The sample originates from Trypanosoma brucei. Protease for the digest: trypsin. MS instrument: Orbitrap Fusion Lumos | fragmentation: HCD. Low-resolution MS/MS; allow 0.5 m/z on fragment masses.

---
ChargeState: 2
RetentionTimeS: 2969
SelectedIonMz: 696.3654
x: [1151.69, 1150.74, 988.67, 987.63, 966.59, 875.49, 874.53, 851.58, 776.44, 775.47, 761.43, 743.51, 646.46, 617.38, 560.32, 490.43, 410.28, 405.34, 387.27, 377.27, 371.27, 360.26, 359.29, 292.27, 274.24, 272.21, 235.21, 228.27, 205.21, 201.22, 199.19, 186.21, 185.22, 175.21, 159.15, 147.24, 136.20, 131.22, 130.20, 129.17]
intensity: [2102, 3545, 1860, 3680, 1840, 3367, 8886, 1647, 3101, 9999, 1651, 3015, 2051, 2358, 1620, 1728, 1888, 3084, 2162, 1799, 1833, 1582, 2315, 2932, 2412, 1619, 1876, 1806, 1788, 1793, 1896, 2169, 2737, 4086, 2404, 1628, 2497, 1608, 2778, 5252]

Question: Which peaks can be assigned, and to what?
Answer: y1 at 175.21, y5 at 617.38, y7 at 775.47, y8 at 874.53, y9 at 987.63, b2 at 205.21, b3 at 292.27, b3-H2O at 274.24, a4 at 377.27, a5 at 490.43, a7 at 646.46, b4-H2O or y3-H2O at 387.27, y3 or b4 at 405.34, y7 M+1 at 776.44, y8 M+1 at 875.49, y9 M+1 at 988.67

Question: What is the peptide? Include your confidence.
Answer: {"FGSLLVGTPDTER": "firm"}

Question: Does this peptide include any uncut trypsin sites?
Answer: No missed sites.

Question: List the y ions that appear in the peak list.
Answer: y1, y5, y7, y8 and y9.